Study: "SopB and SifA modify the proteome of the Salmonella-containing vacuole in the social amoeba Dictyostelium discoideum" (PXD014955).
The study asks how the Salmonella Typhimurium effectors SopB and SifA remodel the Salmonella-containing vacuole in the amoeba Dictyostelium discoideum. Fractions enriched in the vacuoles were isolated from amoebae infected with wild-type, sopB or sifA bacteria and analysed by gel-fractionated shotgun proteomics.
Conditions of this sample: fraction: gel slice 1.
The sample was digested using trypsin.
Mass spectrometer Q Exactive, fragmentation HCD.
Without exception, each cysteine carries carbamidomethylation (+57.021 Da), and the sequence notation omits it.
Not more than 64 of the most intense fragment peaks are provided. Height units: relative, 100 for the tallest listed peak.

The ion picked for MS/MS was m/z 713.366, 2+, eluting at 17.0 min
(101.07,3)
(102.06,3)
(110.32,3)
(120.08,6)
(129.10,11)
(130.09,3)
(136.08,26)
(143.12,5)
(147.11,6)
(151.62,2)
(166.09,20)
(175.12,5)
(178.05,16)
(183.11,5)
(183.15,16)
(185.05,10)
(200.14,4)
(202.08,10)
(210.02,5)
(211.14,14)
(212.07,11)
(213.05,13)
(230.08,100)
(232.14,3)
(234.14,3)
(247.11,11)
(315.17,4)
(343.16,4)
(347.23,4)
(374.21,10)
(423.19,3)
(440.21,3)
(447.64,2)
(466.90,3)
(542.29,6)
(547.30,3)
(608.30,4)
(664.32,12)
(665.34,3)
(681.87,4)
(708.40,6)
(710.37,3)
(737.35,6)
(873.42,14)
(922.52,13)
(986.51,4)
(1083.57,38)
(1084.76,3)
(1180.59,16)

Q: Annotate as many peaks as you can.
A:
  147.11 y1 +K
  234.14 y2 +S
  347.23 y3 +L
  547.30 y5 +AE
  710.37 y6 +Y
  873.42 y7 +Y
  986.51 y8 +L
  1083.57 y9 +P
  542.29 y9++
  230.08 b2 +DN
  343.16 b3 +I
  440.21 b4 +P
  129.10 y1-H2O
  130.09 y1-NH3
  212.07 b2-H2O
  213.05 b2-NH3
  423.19 b4-NH3
  202.08 a2
  315.17 a3
  183.15 int(IP-CO)
  211.14 int(IP)
  374.21 int(PLY)
  608.30 int(PLYYA)
  737.35 int(PLYYAE)
  102.06 imm. E
  136.08 imm. Y

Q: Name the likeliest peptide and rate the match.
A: DNIPLYYAELSK (prob. 99%)

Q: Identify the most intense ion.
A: m/z 230.08 is due to b2, that is, the first 2 residues (DN), charge 1+.